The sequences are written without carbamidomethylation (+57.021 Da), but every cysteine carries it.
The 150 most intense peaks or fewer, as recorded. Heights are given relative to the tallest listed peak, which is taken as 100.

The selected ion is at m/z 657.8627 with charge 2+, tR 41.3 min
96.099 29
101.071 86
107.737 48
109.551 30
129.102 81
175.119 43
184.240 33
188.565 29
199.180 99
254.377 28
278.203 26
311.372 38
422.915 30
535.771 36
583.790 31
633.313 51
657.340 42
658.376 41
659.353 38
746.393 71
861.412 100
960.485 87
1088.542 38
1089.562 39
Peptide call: LLQVDLAYHSR
ID confidence: 0.99
Mods: none
Elemental formula: C59H95N17O17
Intensity explained: 52%
Bond coverage: 6 of 10
Source protein: Carrier domain-containing protein (ASPBRDRAFT_145702, A0A1L9UYG6)
Location: 737-747
Peak labels: 101.071 immonium Q | 175.119 y1 | 199.180 a2 | 535.771 y9-H2O++ | 633.313 y5 | 746.393 y6 | 861.412 y7 | 960.485 y8 | 1088.542 y9

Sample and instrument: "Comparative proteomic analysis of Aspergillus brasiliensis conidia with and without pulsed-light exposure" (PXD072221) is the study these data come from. The sample derives from Aspergillus brasiliensis CBS 101740. Recorded for this sample: strain: CBS 101740; material: conidia; treatment: untreated control; dose: 0 J/cm2. Protease used: trypsin. Recorded on Q Exactive HF.